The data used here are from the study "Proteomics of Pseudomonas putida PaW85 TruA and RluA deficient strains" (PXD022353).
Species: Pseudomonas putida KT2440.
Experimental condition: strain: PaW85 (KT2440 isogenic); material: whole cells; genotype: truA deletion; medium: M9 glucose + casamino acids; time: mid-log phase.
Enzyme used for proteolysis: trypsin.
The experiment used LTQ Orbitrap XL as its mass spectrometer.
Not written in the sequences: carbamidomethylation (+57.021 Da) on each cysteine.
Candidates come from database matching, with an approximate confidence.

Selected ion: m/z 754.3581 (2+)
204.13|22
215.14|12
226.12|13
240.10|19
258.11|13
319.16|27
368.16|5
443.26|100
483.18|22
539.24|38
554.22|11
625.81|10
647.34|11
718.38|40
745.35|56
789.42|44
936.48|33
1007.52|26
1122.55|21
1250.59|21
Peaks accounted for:
745.35 → p-H2O²⁺
789.42 → y7
718.38 → y6
936.48 → y8
1007.52 → y9
483.18 → b4-H2O
1122.55 → y10
1250.59 → y11
240.10 → b2-H2O
258.11 → b2
647.34 → y5
554.22 → b5-H2O
625.81 → y11²⁺
368.16 → b3-H2O
Best match: EQQDAFAAESQRK, probability 99%
Chemical formula: C62H98N20O24
Mass error: -3.1 ppm
Backbone bonds with an ion: 7 of 12
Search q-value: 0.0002
From protein: Acetyl-CoA acetyltransferase (yqeF, Q88E32)
Species: Pseudomonas putida